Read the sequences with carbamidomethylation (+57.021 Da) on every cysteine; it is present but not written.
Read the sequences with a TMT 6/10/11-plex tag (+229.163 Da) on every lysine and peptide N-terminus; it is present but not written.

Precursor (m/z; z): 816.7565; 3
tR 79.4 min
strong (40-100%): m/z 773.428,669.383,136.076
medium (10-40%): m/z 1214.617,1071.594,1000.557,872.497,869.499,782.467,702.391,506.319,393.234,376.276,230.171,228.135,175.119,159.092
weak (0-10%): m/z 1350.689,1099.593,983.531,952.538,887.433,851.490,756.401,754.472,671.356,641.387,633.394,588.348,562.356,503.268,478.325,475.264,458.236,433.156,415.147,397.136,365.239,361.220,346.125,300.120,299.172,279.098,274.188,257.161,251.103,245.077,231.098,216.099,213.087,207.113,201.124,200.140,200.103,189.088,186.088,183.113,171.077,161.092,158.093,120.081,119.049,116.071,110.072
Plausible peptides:
#1 YLYLSTEDYAQVANLNSVR (confidence 0.99)
Modifications: only the fixed ones | Error: -2.4 ppm | Share of listed intensity explained: 86% | Species: Drosophila melanogaster
Fragment matches: imm. Y = 136.076; b3 = 669.383; y7 = 773.428; b4 = 782.467; b2 = 506.319; b8 = 1214.617; y1 = 175.119; y8 = 872.497; whole tag = 230.171; b1 = 393.234; b5 = 869.499; y6 = 702.391; y9 = 1000.557; y10 = 1071.594; internal-QV = 228.135; internal-DY-CO = 251.103; b5-H2O = 851.490; y4 = 475.264; internal-TED = 346.125; internal-AQ = 200.103; internal-AN = 186.088; a1 = 365.239; internal-QV-CO = 200.140; internal-LS-H2O = 183.113; y4-NH3 = 458.236; internal-ED = 245.077; a3 = 641.387; y5 = 588.348; internal-TE = 231.098; internal-DY = 279.098; y3 = 361.220; internal-AQV = 299.172; internal-ST = 189.088; y9-NH3 = 983.531; internal-ST-H2O = 171.077; internal-STED = 433.156; b6-H2O = 952.538; y1-NH3 = 158.093; y7-NH3 = 756.401; internal-TE-H2O = 213.087; a2 = 478.325; b7 = 1099.593; internal-LS = 201.124; y2 = 274.188; y2-NH3 = 257.161; a4 = 754.472; internal-ST-CO = 161.092

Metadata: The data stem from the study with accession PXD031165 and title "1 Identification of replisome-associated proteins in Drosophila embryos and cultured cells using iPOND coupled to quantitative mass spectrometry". The sample was prepared from Drosophila melanogaster. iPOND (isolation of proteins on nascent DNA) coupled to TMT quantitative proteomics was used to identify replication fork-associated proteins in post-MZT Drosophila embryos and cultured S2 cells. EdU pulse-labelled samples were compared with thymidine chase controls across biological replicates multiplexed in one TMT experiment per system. Sample details: extract: iPOND streptavidin pull-down of EdU-labelled nascent chromatin; multiplexed conditions: EdU pulse and thymidine chase replicates. The protease here was trypsin. Precursors were fragmented using HCD.